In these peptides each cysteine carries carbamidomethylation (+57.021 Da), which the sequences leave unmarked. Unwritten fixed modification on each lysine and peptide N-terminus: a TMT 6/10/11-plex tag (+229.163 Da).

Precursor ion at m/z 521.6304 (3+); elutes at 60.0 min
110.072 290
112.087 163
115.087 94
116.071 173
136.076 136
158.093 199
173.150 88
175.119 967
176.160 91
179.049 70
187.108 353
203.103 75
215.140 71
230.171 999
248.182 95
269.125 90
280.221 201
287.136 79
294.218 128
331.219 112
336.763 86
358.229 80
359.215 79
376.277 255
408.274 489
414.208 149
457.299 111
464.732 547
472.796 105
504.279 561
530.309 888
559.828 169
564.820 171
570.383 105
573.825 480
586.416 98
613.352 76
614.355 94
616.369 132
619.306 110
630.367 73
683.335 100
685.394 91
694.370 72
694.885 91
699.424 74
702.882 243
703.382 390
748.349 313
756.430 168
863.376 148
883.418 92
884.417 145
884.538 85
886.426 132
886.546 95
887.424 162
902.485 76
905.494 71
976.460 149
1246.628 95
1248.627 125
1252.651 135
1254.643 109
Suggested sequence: KIDEDSLER
P(correct): 99%
Also possible: nothing close
Modified residues: only the fixed ones
Molecular formula: C61[13C]8H117N15[15N]2O23
Error: -1.5 ppm
Bond coverage: 8 of 8
Organism: Saccharomyces cerevisiae
Identified fragments: 175.12 (y1 +R), 504.28 (y4 +SLE), 619.31 (y5 +D), 748.35 (y6 +E), 863.38 (y7 +D), 976.46 (y8 +I), 294.22 (b1²⁺ +K), 408.27 (b3²⁺ +ID), 472.80 (b4²⁺ +E), 530.31 (b5²⁺ +D), 573.83 (b6²⁺ +S), 630.37 (b7²⁺ +L), 694.89 (b8²⁺ +E), 158.09 (y1-NH3), 287.14 (y2-NH3), 564.82 (b6-H2O²⁺), 112.09 (R-NH3 immonium), 230.17 (intact tag)

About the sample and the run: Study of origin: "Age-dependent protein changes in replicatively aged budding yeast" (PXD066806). This one is from Saccharomyces cerevisiae. Conditions of this sample: strain: BY4743 (diploid); material: isolated nuclei. Protein cleavage by trypsin. Data were collected on Q Exactive.